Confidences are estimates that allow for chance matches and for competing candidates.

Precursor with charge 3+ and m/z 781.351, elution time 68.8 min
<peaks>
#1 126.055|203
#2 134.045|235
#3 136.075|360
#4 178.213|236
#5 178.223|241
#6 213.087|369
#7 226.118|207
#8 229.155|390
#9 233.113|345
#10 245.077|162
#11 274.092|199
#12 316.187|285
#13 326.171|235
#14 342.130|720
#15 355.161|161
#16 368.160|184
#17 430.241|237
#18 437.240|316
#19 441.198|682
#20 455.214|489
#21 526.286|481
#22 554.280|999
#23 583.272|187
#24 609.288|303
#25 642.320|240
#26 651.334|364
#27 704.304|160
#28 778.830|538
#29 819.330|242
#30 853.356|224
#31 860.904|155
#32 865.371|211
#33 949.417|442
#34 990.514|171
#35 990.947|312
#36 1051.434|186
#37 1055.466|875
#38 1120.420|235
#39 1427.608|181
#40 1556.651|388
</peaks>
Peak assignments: {"y1 +D": 134.045, "y2 +V": 233.113, "y7": 865.371, "y9 +DA": 1051.434, "b4": 441.198, "b5 +I": 554.280, "b6 +P": 651.334, "b9 +PLE": 990.514, "b16^2+": 860.904, "b18^2+ +ME": 990.947, "b19^2+ +E": 1055.466, "a5": 526.286, "int(PDE)": 342.130, "int(EIPP)": 437.240, "int(PDEI)": 455.214, "int(PPLEGD)": 609.288}
Best match: VPDEIPPLEGDEDASRMEEVD
Posterior probability: 98%
Calculated mass: 2341.0268 Da
Cleavages seen: 10 of 20
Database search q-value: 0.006
Specificity: one end was not made by the enzyme
Residues whose order the peaks leave open: V1-E4, P7-E9, G10-E12, D13-A14, S15-R16, M17-E18

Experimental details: Species in the dataset: Homo sapiens and Mus musculus. Proteins were subjected to digestion with trypsin. Mass spectrometer Orbitrap Fusion Lumos, fragmentation HCD.